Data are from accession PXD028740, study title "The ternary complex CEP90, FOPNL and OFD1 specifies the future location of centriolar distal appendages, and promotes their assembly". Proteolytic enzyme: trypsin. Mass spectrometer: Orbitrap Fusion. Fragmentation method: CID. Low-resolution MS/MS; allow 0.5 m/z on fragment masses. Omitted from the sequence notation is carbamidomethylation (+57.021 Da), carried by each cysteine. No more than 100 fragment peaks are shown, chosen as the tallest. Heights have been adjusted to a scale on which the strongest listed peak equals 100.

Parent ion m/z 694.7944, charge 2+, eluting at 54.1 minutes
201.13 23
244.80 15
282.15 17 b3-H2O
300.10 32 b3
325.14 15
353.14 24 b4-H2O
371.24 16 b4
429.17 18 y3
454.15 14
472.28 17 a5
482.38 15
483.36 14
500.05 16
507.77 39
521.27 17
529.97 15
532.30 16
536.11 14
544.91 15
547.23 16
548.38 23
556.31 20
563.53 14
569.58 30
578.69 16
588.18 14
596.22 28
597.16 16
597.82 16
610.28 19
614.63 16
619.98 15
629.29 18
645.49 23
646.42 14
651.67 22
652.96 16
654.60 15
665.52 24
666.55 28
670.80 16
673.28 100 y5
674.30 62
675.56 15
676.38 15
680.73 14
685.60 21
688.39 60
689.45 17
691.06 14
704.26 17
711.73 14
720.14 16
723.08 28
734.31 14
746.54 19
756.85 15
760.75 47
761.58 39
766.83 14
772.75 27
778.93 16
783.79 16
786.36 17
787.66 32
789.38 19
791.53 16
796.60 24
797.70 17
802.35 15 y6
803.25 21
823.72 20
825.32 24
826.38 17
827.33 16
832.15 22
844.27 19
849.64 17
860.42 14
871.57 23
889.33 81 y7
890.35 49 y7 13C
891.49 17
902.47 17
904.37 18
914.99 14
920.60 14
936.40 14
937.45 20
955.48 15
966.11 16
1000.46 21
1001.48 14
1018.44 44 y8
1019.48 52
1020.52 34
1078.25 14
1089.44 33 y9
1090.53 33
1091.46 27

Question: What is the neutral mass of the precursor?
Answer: The neutral mass is 1387.574 Da, from (m/z − 1.00728) × 2.

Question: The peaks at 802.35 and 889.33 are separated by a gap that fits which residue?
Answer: Peak-to-peak difference 86.98; matches serine (S), residue mass 87.03.

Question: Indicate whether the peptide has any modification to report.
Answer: Yes, it carries oxidation on M9.

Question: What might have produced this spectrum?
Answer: EGLAESEPM[Oxidation]ICH
How sure: 0.98
Not ruled out: none close

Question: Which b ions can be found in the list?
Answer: b3 and b4.

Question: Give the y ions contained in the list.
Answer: y3, y5, y6, y7, y8 and y9.